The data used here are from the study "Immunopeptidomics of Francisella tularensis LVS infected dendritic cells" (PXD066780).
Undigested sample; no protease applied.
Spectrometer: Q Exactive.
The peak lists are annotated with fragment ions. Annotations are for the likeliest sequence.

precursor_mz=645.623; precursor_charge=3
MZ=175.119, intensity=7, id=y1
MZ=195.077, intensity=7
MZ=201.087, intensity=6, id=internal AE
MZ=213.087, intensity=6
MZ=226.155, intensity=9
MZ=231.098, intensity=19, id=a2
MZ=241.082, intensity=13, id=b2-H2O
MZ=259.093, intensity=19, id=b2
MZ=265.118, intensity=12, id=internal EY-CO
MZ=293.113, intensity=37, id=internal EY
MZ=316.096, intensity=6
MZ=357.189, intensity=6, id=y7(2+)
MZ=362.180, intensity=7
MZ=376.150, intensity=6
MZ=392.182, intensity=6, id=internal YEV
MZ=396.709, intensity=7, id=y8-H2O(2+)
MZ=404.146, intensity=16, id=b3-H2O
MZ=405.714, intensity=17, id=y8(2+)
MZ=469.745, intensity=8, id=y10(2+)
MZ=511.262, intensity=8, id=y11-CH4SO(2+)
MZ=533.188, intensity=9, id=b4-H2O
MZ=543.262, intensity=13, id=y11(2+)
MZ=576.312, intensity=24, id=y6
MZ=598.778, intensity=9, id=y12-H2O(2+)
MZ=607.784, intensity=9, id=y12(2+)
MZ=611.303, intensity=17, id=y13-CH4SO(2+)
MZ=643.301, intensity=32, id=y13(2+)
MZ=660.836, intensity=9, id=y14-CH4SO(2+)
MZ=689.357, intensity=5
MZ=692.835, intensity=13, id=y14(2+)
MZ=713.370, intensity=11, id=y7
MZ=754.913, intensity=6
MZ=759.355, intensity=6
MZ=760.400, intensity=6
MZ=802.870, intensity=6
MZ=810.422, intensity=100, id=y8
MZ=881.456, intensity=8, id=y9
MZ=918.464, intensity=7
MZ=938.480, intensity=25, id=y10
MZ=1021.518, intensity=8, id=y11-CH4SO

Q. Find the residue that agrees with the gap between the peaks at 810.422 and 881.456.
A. The residue mass of alanine (A) is 71.037, which matches the gap of 71.034.

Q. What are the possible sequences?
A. EEYEVAEM[Oxidation]GAPHGSASVR (firm)